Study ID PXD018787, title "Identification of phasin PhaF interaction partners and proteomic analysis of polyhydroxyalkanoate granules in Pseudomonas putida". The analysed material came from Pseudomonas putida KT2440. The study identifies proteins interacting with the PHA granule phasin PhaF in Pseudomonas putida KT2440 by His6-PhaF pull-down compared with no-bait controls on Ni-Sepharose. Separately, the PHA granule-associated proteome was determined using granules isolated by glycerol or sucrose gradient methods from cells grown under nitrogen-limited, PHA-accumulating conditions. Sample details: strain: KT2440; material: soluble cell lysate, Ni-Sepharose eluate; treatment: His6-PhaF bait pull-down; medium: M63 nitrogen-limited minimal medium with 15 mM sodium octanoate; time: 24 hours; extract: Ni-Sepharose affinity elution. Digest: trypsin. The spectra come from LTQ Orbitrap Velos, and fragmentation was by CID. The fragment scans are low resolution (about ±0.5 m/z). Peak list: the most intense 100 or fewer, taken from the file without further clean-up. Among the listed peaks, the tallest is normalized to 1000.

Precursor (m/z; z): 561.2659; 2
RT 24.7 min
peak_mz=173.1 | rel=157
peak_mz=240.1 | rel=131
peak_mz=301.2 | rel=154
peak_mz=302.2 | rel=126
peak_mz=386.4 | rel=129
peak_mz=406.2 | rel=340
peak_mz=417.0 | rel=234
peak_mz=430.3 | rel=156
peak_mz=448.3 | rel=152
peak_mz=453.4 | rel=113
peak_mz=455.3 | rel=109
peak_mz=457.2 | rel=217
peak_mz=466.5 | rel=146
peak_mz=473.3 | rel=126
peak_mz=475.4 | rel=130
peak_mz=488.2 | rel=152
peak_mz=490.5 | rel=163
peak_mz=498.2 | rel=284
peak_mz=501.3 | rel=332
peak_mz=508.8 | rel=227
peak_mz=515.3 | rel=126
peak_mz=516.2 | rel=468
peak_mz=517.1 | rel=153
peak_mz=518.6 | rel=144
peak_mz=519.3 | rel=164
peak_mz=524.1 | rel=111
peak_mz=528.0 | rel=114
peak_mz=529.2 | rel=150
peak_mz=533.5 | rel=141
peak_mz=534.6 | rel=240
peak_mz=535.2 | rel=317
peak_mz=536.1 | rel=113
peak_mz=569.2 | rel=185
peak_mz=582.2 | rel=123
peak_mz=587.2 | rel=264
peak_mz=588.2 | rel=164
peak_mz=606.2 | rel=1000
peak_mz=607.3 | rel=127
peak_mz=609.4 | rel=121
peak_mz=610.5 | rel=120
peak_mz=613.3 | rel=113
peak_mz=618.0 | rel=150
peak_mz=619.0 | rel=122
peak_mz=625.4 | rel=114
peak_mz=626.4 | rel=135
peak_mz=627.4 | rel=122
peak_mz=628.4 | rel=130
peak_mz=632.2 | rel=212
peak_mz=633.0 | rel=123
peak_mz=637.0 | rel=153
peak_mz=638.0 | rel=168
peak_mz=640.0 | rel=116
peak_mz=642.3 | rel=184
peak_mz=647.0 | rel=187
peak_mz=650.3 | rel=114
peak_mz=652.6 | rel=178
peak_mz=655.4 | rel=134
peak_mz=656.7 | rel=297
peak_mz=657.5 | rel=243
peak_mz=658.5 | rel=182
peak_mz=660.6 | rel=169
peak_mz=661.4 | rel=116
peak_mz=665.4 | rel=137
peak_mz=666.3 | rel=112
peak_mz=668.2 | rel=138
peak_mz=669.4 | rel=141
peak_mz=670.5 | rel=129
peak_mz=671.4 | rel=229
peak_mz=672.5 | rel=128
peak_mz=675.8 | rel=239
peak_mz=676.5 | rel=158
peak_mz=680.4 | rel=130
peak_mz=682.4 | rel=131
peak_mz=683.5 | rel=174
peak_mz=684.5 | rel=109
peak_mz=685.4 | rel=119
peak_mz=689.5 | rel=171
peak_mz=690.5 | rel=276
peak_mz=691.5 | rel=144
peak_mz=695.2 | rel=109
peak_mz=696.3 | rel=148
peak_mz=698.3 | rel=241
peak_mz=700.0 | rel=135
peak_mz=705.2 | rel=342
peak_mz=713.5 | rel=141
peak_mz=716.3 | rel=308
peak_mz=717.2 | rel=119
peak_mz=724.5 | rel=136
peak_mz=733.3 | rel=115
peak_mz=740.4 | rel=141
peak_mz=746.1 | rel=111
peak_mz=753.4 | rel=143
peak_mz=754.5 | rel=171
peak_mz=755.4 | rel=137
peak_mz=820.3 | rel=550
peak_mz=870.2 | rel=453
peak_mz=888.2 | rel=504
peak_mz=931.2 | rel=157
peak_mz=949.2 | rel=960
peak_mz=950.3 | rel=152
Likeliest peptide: TAEDVAETAKS
Probability correct: 99%
Mods: none
Molecular formula: C45H76N12O21
Calculated monoisotopic mass: 1120.5248 Da
Error: -6.7 ppm
Share of listed intensity explained: 35%
Bond coverage: 7 of 10
Source protein: Polyhydroxyalkanoate granule-associated protein GA2 (PP_5007, Q88D21)
Neutral mass: 1120.517 Da
Termini: one end was not made by the enzyme
Assigned peaks: 173.1 b2, 406.2 y4, 417.0 b4, 498.2 b5-18, 516.2 b5, 517.1 b5+i, 535.2 y5, 536.1 y5+i, 569.2 b6-18, 587.2 b6, 606.2 y6, 607.3 y6+i, 698.3 b7-18, 705.2 y7, 716.3 b7, 717.2 b7+i, 820.3 y8, 888.2 b9, 949.2 y9, 950.3 y9+i